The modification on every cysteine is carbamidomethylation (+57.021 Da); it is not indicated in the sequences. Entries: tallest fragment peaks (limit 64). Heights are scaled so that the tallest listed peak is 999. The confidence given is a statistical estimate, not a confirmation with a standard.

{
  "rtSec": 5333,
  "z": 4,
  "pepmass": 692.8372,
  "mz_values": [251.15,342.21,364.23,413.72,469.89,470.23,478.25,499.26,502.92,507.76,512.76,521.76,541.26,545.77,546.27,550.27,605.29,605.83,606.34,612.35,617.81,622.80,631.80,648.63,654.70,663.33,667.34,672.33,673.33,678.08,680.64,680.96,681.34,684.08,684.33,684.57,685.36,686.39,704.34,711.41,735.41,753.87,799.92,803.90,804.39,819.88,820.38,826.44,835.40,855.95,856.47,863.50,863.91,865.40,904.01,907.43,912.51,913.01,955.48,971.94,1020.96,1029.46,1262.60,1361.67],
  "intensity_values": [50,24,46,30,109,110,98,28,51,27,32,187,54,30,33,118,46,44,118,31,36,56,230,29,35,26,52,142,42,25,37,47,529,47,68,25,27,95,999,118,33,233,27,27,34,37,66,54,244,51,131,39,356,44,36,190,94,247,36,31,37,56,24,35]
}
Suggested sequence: AGRVDLVDESGYVPGYKHAGTYDQK[Carbamyl] (outside chance) or AGRVDLVDESGYVPGYK[Carbamyl]HAGTYDQK (outside chance)
The site of the modification is ambiguous.
Measured neutral mass: 2767.320 Da
Ion assignments, taking the likeliest candidate: 704.34 is y12(2+); 681.34 is b13(2+); 863.91 is y15(2+); 835.40 is y14(2+); 753.87 is y13(2+); 631.80 is b12(2+); 907.43 is y16(2+); 521.76 is b10(2+); 672.33 is b19(3+); 711.41 is b7; 550.27 is b11(2+); 470.23 is y12(3+)+i; 469.89 is y12(3+); 478.25 is b9(2+); 1029.46 is y18(2+); 622.80 is b12-18(2+); 541.26 is b11-18(2+); 826.44 is b8; 502.92 is y13(3+); 605.29 is y16(3+); 955.48 is b9; 1361.67 is b13; 546.27 is y9(2+)+i; 512.76 is b10-18(2+); 971.94 is y17(2+); 612.35 is b6; 413.72 is b8(2+); 545.77 is y9(2+); 499.26 is b5; 1262.60 is b12

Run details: In terms of species, the sample is from Mus musculus. Sample details: run type: fraction series; strain: C57BL/6; material: hippocampus; extract: synaptosome fraction; treatment: DSSO cross-linking; fraction: SCX fraction 17. Protein digestion was performed with trypsin. For these measurements the instrument was LTQ Orbitrap Elite and fragmentation was done by CID.